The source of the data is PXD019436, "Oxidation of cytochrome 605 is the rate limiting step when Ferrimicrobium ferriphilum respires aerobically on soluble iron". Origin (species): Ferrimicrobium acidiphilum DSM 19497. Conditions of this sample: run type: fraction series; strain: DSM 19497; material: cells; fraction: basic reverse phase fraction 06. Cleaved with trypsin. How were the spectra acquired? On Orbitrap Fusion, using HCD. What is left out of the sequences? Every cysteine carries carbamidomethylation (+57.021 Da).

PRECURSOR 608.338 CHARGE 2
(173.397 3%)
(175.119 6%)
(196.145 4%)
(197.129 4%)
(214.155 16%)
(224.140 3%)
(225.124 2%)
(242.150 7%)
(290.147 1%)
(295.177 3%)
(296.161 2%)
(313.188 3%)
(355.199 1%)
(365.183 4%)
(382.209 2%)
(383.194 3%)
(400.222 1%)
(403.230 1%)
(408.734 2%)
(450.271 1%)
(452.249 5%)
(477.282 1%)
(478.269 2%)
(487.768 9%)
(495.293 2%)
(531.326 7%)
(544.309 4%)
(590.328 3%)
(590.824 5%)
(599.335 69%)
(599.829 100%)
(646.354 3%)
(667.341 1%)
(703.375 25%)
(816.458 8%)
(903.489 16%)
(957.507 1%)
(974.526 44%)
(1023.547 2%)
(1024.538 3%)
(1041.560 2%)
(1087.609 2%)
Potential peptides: {"QIASIGDKLDR": 0.99}
Chemical formula: C51H90N16O18
Monoisotopic mass: 1214.6619 Da
Bond coverage: 10 of 10
Organism: Ferrimicrobium acidiphilum
Residues whose order the peaks leave open: none
Fragment ions:
mz,ion
175.12,y1
214.16,a2
224.14,b2-H2O
225.12,b2-NH3
242.15,b2
290.15,y2
295.18,b3-H2O
296.16,b3-NH3
313.19,b3
382.21,b4-H2O
383.19,b4-NH3
400.22,b4
403.23,y3
408.73,y7^2
452.25,y8^2
487.77,y9^2
495.29,b5-H2O
531.33,y4
544.31,y10^2
599.34,parent-H2O^2
599.83,parent-NH3^2
646.35,y5
667.34,b7-H2O
703.38,y6
816.46,y7
903.49,y8
957.51,y9-NH3
974.53,y9
1023.55,b10-H2O
1024.54,b10-NH3
1041.56,b10
1087.61,y10